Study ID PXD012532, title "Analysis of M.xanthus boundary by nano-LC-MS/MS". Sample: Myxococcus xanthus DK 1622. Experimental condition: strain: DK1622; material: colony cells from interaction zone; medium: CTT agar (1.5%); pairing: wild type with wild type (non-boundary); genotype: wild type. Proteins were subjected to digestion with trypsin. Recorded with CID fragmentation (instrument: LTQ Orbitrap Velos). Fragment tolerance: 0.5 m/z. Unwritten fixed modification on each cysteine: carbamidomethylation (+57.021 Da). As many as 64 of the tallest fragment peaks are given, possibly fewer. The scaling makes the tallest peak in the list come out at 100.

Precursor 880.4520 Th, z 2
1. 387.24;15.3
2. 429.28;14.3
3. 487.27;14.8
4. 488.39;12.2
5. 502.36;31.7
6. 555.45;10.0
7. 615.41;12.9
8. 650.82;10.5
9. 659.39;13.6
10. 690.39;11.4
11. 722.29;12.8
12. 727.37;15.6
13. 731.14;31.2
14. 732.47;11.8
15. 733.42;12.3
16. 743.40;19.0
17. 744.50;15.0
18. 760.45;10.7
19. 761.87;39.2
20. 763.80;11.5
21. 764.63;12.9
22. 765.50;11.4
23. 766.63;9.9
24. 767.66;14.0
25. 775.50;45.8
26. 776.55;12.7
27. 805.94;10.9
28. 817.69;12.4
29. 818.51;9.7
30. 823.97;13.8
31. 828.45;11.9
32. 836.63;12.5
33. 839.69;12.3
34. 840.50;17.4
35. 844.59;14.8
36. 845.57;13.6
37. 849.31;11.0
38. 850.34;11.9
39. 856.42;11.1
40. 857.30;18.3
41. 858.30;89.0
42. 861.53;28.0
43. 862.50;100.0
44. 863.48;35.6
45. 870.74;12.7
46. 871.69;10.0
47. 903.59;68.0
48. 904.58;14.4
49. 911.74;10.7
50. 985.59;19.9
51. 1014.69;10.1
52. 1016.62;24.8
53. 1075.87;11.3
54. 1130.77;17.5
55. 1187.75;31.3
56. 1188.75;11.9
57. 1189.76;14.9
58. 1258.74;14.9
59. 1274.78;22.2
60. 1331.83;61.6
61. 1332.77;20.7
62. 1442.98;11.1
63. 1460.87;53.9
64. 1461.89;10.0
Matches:
* IWEGSGNIQCLDVLR (confident)
Modified residues: only the fixed ones
Chemical formula: C76H122N22O24S
Precursor mass error: +9.7 ppm
Bond coverage: 12 of 14
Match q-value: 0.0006
Protein: Acyl-CoA dehydrogenase (MXAN_7311, Q1CVZ9)
Order taken from the database: V13-R15
Assignments:
1. 387.24;15.3 "y(3)"
2. 429.28;14.3 "b(3)"
3. 487.27;14.8 "?"
4. 488.39;12.2 "?"
5. 502.36;31.7 "y(4)"
6. 555.45;10.0 "b(5)-18"
7. 615.41;12.9 "y(5)"
8. 650.82;10.5 "?"
9. 659.39;13.6 "?"
10. 690.39;11.4 "?"
11. 722.29;12.8 "?"
12. 727.37;15.6 "b(7)-17"
13. 731.14;31.2 "y(13)^2"
14. 732.47;11.8 "?"
15. 733.42;12.3 "?"
16. 743.40;19.0 "?"
17. 744.50;15.0 "?"
18. 760.45;10.7 "?"
19. 761.87;39.2 "?"
20. 763.80;11.5 "?"
21. 764.63;12.9 "?"
22. 765.50;11.4 "?"
23. 766.63;9.9 "?"
24. 767.66;14.0 "?"
25. 775.50;45.8 "y(6)"
26. 776.55;12.7 "y(6) isotope"
27. 805.94;10.9 "?"
28. 817.69;12.4 "?"
29. 818.51;9.7 "?"
30. 823.97;13.8 "y(14)^2"
31. 828.45;11.9 "?"
32. 836.63;12.5 "?"
33. 839.69;12.3 "?"
34. 840.50;17.4 "b(8)-17"
35. 844.59;14.8 "?"
36. 845.57;13.6 "?"
37. 849.31;11.0 "?"
38. 850.34;11.9 "?"
39. 856.42;11.1 "?"
40. 857.30;18.3 "?"
41. 858.30;89.0 "?"
42. 861.53;28.0 "?"
43. 862.50;100.0 "?"
44. 863.48;35.6 "?"
45. 870.74;12.7 "?"
46. 871.69;10.0 "?"
47. 903.59;68.0 "y(7)"
48. 904.58;14.4 "y(7) isotope"
49. 911.74;10.7 "?"
50. 985.59;19.9 "b(9)"
51. 1014.69;10.1 "?"
52. 1016.62;24.8 "y(8)"
53. 1075.87;11.3 "?"
54. 1130.77;17.5 "y(9)"
55. 1187.75;31.3 "y(10)"
56. 1188.75;11.9 "y(10) isotope"
57. 1189.76;14.9 "?"
58. 1258.74;14.9 "b(11)"
59. 1274.78;22.2 "y(11)"
60. 1331.83;61.6 "y(12)"
61. 1332.77;20.7 "y(12) isotope"
62. 1442.98;11.1 "?"
63. 1460.87;53.9 "y(13)"
64. 1461.89;10.0 "y(13) isotope"